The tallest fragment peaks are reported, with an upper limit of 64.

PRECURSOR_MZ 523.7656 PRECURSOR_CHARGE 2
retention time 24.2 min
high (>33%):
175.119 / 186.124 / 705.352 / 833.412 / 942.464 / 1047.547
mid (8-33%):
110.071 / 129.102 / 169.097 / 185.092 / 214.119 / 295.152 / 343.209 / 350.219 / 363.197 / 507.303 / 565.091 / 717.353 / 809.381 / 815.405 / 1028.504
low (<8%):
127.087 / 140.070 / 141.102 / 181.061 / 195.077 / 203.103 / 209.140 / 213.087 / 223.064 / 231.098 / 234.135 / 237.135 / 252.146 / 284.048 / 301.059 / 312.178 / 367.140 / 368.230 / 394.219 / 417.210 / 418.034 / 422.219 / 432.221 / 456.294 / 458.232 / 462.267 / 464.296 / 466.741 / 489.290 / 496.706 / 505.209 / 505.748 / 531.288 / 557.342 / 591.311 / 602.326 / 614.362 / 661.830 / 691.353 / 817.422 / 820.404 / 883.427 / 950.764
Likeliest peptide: NVQNEVTSR (0.99)
Intensity explained: 41% | Bonds covered: 7 of 8 | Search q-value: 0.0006 | Protein: PHD finger protein 20-like protein 1 (PHF20L1, A8MW92) | Residues: 953-961 | Species: Homo sapiens
Fragment ions: 175.119: y1; 186.124: a2; 214.119: b2; 363.197: y3; 417.210: y7(2+); 458.232: y8-NH3(2+); 462.267: y4; 466.741: y8(2+); 591.311: y5; 705.352: y6; 815.405: y7-H2O; 833.412: y7
Further peaks fit a co-eluting peptide: ETSDGTLPAR, charge 2, m/z 523.76; its peaks: 231.098: b2; 343.209: y3; 456.294: y4; 557.342: y5; 614.362: y6

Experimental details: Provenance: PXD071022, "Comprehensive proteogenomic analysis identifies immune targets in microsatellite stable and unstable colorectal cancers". organism=Homo sapiens. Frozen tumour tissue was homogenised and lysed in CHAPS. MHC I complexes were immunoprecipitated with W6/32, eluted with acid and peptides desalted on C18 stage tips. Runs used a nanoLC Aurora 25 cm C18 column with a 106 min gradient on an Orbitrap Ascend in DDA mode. Protease digestion: not performed. The spectra were recorded on Orbitrap Ascend.